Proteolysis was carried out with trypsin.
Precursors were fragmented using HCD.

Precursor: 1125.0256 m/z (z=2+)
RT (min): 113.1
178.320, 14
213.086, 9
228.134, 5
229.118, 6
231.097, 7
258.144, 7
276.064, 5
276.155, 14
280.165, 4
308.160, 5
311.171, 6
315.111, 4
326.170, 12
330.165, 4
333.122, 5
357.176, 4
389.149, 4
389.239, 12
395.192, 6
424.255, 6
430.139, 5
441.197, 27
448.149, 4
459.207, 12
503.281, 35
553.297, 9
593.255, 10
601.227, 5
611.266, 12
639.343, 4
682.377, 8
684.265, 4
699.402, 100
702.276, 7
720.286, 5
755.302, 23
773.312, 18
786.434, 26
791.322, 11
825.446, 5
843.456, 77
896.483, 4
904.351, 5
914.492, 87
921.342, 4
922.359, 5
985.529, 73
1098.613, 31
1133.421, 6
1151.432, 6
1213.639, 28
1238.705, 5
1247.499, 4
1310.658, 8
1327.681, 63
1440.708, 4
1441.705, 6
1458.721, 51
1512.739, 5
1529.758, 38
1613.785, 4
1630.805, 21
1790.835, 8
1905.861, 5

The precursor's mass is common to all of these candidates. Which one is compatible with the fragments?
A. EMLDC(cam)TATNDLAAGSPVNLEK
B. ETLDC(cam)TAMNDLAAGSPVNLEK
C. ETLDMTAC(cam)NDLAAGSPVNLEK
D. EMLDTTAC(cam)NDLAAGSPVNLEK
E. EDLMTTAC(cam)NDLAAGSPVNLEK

(B)

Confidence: confident, 99%
Peak assignments:
- 276.155: y_2
- 389.239: y_3
- 503.281: y_4
- 699.402: y_6
- 786.434: y_7
- 843.456: y_8
- 914.492: y_9
- 985.529: y_10
- 1098.613: y_11
- 1213.639: y_12
- 1327.681: y_13
- 1458.721: y_14
- 1529.758: y_15
- 1630.805: y_16
- 1790.835: y_17
- 1905.861: y_18
- 231.097: b_2
- 459.207: b_4
- 720.286: b_6
- 791.322: b_7
- 922.359: b_8
- 1151.432: b_10
- 258.144: y_2-18
- 682.377: y_6-17
- 825.446: y_8-18
- 896.483: y_9-18
- 1310.658: y_13-17
- 1440.708: y_14-18
- 1441.705: y_14-17
- 1512.739: y_15-17
- 1613.785: y_16-17
- 213.086: b_2-18
- 326.170: b_3-18
- 441.197: b_4-18
- 601.227: b_5-18
- 702.276: b_6-18
- 773.312: b_7-18
- 904.351: b_8-18
- 1133.421: b_10-18
- 1247.499: b_11-17
- 228.134: int NL
- 229.118: int LD
- 276.064: int DC(cam)
- 311.171: int PVN
- 315.111: int C(cam)TA-18
- 330.165: int TLD
- 333.122: int C(cam)TA
- 357.176: int NLE
- 389.149: int LDC(cam)
- 424.255: int PVNL
- 448.149: int DC(cam)TA
- 553.297: int PVNLE